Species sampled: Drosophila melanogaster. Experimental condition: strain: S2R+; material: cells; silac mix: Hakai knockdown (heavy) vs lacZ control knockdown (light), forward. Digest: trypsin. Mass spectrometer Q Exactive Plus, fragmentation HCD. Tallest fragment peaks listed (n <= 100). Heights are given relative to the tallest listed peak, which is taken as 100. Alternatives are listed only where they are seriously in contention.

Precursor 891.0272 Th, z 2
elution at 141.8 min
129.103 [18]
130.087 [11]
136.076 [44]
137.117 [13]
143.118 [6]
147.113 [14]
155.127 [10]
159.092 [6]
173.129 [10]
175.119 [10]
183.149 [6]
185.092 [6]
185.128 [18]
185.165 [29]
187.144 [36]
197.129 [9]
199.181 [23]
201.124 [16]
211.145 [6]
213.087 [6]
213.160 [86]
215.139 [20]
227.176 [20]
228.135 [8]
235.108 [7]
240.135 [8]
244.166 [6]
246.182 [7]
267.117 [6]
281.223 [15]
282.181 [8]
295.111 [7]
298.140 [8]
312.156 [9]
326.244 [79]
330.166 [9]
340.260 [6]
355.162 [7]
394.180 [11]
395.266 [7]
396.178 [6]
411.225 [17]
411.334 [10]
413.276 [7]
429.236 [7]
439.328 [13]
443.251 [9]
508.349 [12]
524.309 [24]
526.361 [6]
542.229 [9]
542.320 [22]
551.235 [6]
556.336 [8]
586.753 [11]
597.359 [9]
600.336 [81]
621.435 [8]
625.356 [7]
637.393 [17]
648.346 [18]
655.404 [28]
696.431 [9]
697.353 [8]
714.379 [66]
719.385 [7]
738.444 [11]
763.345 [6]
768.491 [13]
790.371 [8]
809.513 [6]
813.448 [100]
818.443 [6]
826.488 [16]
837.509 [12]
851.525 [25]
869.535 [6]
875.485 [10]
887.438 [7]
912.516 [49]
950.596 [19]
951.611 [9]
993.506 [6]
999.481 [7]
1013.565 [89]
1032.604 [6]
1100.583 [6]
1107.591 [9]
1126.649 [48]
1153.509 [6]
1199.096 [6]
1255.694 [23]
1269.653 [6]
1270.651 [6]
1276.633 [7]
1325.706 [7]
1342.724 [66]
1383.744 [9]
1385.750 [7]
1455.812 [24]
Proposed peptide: VLIISELTVVNPGAEVK [almost certain]
Modified residues: none
Chemical formula: C81H141N19O25
Theoretical neutral mass: 1780.0346 Da
Matched intensity: 67%
Backbone bonds with an ion: 12 of 16
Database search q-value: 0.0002
Source protein: Replication protein A 70 kDa DNA-binding subunit (RPA1, Q24492)
Location: 96-112
Residues the ladder does not order: V1-L2, P12-E15
Labelled peaks: y1 = 147.11, y2 = 246.18, y6 = 600.34, y7 = 714.38, y8 = 813.45, y9 = 912.52, y10 = 1013.57, y11 = 1126.65, y12 = 1255.69, y13 = 1342.72, y14 = 1455.81, b2 = 213.16, b3 = 326.24, b4 = 439.33, b5 = 526.36, b6 = 655.40, b7 = 768.49, b8 = 869.54, y1-H2O = 129.10, y1-NH3 = 130.09, y4-NH3 = 429.24, y7-NH3 = 697.35, y13-NH3 = 1325.71, b5-H2O = 508.35, b6-H2O = 637.39, b8-H2O = 851.53, b9-H2O = 950.60, a2 = 185.17, a4 = 411.33, IS-CO internal = 173.13, LT-CO internal = 187.14, LT-H2O internal = 197.13, LI-CO internal = 199.18, IS internal = 201.12, LT internal = 215.14, LI internal = 227.18, ISE-H2O internal = 312.16, ISE internal = 330.17, LII internal = 340.26, PGAE internal = 355.16, LTVV internal = 413.28, IISE internal = 443.25